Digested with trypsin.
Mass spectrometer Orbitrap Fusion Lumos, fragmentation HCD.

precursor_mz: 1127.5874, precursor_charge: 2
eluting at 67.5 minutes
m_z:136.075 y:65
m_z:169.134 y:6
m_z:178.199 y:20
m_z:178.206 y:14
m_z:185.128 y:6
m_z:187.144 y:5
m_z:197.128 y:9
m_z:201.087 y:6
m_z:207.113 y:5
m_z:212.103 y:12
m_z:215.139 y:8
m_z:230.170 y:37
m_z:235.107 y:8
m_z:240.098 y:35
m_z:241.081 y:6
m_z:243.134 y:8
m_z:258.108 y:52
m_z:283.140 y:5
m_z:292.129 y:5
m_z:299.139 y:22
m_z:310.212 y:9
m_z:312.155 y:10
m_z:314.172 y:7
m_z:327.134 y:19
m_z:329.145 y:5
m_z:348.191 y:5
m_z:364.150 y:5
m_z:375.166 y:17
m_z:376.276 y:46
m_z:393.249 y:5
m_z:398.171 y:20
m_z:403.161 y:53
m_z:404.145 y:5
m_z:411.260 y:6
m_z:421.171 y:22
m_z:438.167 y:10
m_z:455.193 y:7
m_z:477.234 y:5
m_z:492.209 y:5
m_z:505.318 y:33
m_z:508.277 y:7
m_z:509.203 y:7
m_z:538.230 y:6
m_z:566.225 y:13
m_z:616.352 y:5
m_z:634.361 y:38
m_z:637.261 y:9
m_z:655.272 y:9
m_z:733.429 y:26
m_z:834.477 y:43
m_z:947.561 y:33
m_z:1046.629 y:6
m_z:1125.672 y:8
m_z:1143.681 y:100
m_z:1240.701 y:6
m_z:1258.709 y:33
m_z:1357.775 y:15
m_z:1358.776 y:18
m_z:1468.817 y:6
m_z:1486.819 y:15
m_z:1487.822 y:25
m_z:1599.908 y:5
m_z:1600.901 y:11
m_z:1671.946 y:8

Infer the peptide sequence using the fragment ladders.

Precursor neutral mass is 2253.160 Da (m/z 1127.5874, charge state 2+).

y-ion series, C-terminus onward, starting at 19.018 (water plus a proton):
y1 376.276: +357.258 = K(+229.16)
y2 505.318: +129.042 = E
y3 634.361: +129.043 = E
y4 733.429: +99.068 = V
y5 834.477: +101.048 = T
y6 947.561: +113.084 = L/I
y7 1046.629: +99.068 = V
y8 1143.681: +97.052 = P
y9 1258.709: +115.028 = D
y10 1357.775: +99.066 = V
y11 1486.819: +129.044 = E
y12 1599.908: +113.089 = L/I
Between the last y ion and the whole peptide (MH+): 654.26 = an open gap

b ions, from the N-terminus, starting at a proton (1.007):
b2 258.108: +257.101 = possibly A + W, or C(+57.02) + P, or E + Q (order not shown)
b3 421.171: +163.063 = Y
b5 655.272: +234.101 = possibly A + Y, or F + S, or H + P (order not shown)

Sequence with mass gaps: <gap 257.101>Y<gap 234.101>LEVDPVLTVEEK[TMT6plex]. I and L are not distinguished.

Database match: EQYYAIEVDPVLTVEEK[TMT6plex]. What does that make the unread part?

257.101: EQ, 257.101 by calculation
234.101: YA, 234.100 by calculation
Its calculated mass is 2253.162 Da, and the precursor gives 2253.160.

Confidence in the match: 99%
Fragment annotation: 136.075 Imm-Y, 169.134 internal-PV-CO, 185.128 internal-AI, 187.144 internal-LT-CO, 197.128 internal-PV, 207.113 internal-YA-CO, 215.139 internal-LT, 230.170 tag ion, 235.107 internal-YA, 240.098 b(2)-H2O, 241.081 b(2)-NH3, 243.134 internal-IE, 258.108 b(2), 292.129 internal-QY, 299.139 internal-YY-CO, 310.212 internal-PVL, 312.155 internal-VDP, 314.172 internal-AIE, 327.134 internal-YY, 348.191 internal-YAI, 376.276 y(1), 398.171 internal-YYA, 403.161 b(3)-H2O, 404.145 b(3)-NH3, 411.260 internal-PVLT, 421.171 b(3), 455.193 internal-QYY, 477.234 internal-YAIE, 505.318 y(2), 566.225 b(4)-H2O, 616.352 y(3)-H2O, 634.361 y(3), 637.261 b(5)-H2O, 655.272 b(5), 733.429 y(4), 834.477 y(5), 947.561 y(6), 1046.629 y(7), 1125.672 y(8)-H2O, 1143.681 y(8), 1240.701 y(9)-H2O, 1258.709 y(9), 1357.775 y(10), 1358.776 y(10) M+1, 1468.817 y(11)-H2O, 1486.819 y(11), 1487.822 y(11) M+1, 1599.908 y(12)